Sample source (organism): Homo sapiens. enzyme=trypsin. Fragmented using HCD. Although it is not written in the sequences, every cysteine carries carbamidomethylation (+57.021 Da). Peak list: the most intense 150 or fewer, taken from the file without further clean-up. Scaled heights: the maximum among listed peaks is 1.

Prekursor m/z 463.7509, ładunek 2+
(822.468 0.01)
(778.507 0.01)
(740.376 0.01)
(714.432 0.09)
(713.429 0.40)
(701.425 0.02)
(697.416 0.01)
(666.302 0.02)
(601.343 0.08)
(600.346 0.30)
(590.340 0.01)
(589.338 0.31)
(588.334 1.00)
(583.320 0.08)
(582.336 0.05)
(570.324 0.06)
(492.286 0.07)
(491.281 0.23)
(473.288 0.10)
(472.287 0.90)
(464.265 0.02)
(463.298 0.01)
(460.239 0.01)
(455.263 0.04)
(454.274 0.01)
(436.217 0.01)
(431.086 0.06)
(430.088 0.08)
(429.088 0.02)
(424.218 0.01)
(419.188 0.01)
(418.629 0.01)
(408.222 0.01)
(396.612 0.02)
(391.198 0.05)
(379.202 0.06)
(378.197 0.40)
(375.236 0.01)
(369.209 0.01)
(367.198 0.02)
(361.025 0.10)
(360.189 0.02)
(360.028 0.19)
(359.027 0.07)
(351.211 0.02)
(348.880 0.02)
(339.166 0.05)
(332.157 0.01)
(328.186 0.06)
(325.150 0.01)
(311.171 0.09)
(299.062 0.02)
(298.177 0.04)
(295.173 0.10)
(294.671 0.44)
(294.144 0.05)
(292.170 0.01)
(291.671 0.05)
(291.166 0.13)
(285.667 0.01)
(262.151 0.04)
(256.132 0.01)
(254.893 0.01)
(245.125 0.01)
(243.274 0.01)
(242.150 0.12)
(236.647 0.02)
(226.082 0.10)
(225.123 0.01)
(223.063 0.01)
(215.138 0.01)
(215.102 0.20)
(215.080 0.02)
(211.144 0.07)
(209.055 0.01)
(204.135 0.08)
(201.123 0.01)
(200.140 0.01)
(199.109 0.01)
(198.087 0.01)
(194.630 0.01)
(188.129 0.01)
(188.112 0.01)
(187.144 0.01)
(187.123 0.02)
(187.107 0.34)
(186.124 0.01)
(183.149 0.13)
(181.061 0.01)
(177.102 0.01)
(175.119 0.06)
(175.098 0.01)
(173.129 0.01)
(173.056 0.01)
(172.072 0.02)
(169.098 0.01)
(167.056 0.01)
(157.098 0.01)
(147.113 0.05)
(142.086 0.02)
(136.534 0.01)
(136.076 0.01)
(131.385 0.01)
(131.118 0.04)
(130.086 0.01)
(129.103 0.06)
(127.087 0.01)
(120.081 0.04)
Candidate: [Gln->pyro-Glu]-QNLPLSSGK
Conf.: almost certain
Also possible: none close
Calculated mass: 925.4869 Da; Matched intensity: 51%; Cleavages seen: 7 of 8; Species: Homo sapiens; Observed mass: 925.487 Da; Stretches of unproven order: Q1-N2
Assigned peaks:
129.103,y1-H2O
130.086,y1-NH3
147.113,y1
173.129,internal-LS-CO
183.149,internal-LP-CO
186.124,y2-H2O
187.107,y2-NH3
188.112,y2-NH3 M+1
198.087,a2
201.123,internal-LS
204.135,y2
209.055,b2-NH3
211.144,internal-LP
226.082,b2
285.667,y6-H2O(2+)
291.166,y3
292.170,y3 M+1
294.671,y6(2+)
295.173,y6(2+) M+1
298.177,internal-PLS
311.171,a3
339.166,b3
351.211,y7(2+)
360.189,y4-H2O
378.197,y4
379.202,y4 M+1
408.222,a4
419.188,b4-NH3
436.217,b4
491.281,y5
492.286,y5 M+1
570.324,y6-H2O
588.334,y6
589.338,y6 M+1
590.340,y6 M+2
701.425,y7